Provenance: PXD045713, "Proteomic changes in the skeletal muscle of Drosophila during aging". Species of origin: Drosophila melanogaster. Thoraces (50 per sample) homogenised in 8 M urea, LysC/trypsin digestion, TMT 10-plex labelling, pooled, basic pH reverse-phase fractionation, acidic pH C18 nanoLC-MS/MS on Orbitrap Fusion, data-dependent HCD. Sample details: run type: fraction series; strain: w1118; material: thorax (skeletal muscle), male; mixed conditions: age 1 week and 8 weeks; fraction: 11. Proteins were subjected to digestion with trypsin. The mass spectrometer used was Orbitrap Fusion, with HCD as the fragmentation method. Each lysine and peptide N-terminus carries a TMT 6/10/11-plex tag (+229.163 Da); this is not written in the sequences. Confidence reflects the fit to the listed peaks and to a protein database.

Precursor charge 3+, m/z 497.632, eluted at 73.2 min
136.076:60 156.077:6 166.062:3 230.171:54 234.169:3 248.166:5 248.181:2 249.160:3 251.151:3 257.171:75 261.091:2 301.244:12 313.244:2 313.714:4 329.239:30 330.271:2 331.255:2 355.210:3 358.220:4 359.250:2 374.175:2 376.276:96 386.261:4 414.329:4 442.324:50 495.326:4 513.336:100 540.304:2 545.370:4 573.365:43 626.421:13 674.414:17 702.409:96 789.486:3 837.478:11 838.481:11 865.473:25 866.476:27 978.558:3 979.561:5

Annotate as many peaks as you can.
376.276 -> y1 | 513.336 -> y2 | 257.171 -> y2++ | 626.421 -> y3 | 313.714 -> y3++ | 789.486 -> y4 | 329.239 -> b1 | 442.324 -> b2 | 573.365 -> b3 | 702.409 -> b4 | 865.473 -> b5 | 978.558 -> b6 | 359.250 -> y1-NH3 | 495.326 -> y2-H2O | 301.244 -> a1 | 414.329 -> a2 | 545.370 -> a3 | 674.414 -> a4 | 837.478 -> a5 | 251.151 -> int. IH | 261.091 -> int. ME | 374.175 -> int. LME | 136.076 -> immonium Y | 230.171 -> intact tag | 838.481 -> a5 M+1 | 866.476 -> b5 M+1

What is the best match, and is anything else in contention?
VLMEYIHK
Probability: 99%
Close rivals: none

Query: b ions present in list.
b1, b2, b3, b4, b5 and b6.

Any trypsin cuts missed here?
Zero missed sites.